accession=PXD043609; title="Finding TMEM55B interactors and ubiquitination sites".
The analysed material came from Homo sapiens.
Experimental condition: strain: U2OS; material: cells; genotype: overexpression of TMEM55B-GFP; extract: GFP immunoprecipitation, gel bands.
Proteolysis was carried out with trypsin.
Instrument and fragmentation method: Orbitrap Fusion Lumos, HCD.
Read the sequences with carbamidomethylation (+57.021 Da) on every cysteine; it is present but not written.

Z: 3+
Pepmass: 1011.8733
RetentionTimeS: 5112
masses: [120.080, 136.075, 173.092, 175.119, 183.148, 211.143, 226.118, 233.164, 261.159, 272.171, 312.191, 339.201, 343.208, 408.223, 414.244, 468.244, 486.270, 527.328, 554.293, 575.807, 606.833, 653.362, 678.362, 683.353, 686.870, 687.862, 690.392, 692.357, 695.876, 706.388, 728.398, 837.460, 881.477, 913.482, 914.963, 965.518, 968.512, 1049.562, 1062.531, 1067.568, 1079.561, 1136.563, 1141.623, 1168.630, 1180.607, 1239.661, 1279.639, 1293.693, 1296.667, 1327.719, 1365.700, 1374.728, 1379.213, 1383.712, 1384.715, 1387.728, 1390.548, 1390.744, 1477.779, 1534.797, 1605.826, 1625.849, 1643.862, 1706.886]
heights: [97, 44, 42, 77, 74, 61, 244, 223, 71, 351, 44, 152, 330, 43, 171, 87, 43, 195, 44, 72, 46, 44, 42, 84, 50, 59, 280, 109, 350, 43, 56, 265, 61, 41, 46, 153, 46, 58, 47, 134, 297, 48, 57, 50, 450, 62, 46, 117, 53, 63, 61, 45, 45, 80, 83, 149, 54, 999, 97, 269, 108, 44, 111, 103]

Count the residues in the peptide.
Residues: 28.

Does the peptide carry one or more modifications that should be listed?
No reportable modification.

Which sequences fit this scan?
LFPQLEGKVESVTAGSPLTNQFYLAAPR
Confidence in the match: 99%

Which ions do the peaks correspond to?
  120.080 F immonium
  136.075 Y immonium
  173.092 internal-TA
  175.119 y1
  183.148 internal-PL-CO
  211.143 internal-PL
  226.118 internal-PQ
  233.164 a2
  261.159 b2
  272.171 y2
  312.191 internal-PLT
  339.201 internal-PQL
  343.208 y3
  414.244 y4
  468.244 internal-PQLE
  486.270 b4
  527.328 y5
  554.293 internal-PLTNQ
  653.362 internal-PQLEGK
  686.870 y12-H2O 2+
  690.392 y6
  695.876 y12 2+
  728.398 b6
  837.460 y7
  965.518 y8
  1062.531 y9-NH3
  1079.561 y9
  1141.623 b10
  1180.607 y10
  1293.693 y11
  1327.719 b12
  1390.744 y12
  1477.779 y13
  1534.797 y14
  1605.826 y15
  1625.849 b16-H2O
  1643.862 b16
  1706.886 y16

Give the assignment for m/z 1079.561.
What appears at m/z 1079.561 is y9, namely the last 9 residues (NQFYLAAPR), charge 1+.